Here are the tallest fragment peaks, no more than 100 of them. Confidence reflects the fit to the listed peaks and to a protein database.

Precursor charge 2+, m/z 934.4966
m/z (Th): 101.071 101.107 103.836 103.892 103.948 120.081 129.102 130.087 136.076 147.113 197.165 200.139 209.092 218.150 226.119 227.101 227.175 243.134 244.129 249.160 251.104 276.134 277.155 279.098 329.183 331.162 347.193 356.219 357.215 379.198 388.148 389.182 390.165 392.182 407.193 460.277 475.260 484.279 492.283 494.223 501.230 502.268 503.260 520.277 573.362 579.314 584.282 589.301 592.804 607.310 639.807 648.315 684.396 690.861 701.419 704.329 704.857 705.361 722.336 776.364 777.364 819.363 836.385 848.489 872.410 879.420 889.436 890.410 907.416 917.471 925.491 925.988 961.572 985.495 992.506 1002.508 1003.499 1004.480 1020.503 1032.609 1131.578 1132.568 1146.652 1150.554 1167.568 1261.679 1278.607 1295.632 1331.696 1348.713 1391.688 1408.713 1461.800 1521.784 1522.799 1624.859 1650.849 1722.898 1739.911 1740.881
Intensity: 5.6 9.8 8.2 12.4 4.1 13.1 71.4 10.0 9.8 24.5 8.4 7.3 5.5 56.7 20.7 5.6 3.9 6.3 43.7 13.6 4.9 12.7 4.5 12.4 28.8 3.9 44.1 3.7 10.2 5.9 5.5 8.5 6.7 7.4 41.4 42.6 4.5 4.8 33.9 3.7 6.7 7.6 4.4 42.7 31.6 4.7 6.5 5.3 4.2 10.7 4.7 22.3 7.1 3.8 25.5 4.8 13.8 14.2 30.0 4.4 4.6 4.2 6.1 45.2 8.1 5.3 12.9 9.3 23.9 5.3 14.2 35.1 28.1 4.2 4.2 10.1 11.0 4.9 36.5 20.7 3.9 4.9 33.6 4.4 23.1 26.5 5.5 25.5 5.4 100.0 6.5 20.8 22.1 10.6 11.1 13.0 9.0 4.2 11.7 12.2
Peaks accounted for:
mz,ion
1348.713,y12
129.102,y1-H2O
218.150,y2
848.489,y7
347.193,y3
244.129,b2
520.277,b4
460.277,y4
407.193,b3
1020.503,b9
925.988,prec-NH3++
492.283,a4
1146.652,y10
573.362,y5
722.336,b6
329.183,y3-H2O
961.572,y8
1261.679,y11
701.419,y6
1295.632,b11
147.113,y1
907.416,b8
1167.568,b10
648.315,b11++
1461.800,y13
1408.713,b12
1032.609,y9
226.119,b2-H2O
925.491,prec-H2O++
705.361,b12++ M+1
704.857,b12++
249.160,int(YI-CO)
120.081,immonium F
1624.859,y14
276.134,int(FQ)
279.098,int(DY)
1522.799,b13 M+1
607.310,b5
1521.784,b13
130.087,y1-NH3
101.107,a1
136.076,immonium Y
1650.849,b14
389.182,b3-H2O
502.268,b4-H2O
392.182,int(DYI)
200.139,y2-H2O
684.396,y6-NH3
390.165,b3-NH3
1391.688,b12-NH3
243.134,int(LE)
836.385,b7
379.198,a3
227.101,b2-NH3
101.071,immonium Q
388.148,int(SDNA)
1278.607,b11-NH3
1331.696,y12-NH3
589.301,b5-H2O
879.420,a8
251.104,int(DY-CO)
704.329,b6-H2O
484.279,int(QLLE)
579.314,a5
639.807,b11-NH3++
277.155,int(YI)
992.506,a9
227.175,int(LL)
356.219,int(LLE)
Proposed peptides:
- KDYISDNALFQLLEAK, probability 99%
Calculated monoisotopic mass: 1866.9727 Da; Error: +3.2 ppm; Intensity explained: 86%; Taxon: Cellulophaga lytica; Precursor neutral mass: 1866.979 Da; Peptide ends: one end was not made by the enzyme; Order not shown by the fragments: K1-D2

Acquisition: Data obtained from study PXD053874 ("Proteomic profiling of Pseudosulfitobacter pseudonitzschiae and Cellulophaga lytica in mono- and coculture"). Organisms in this study: Cellulophaga lytica and Pseudosulfitobacter pseudonitzschiae. Recorded for this sample: material: cells from agar colonies; medium: RMAR agar (1.2% agar). Peptides were generated by digestion with trypsin. Mass spectrometer: Orbitrap Exploris 480. Fragmentation method: HCD.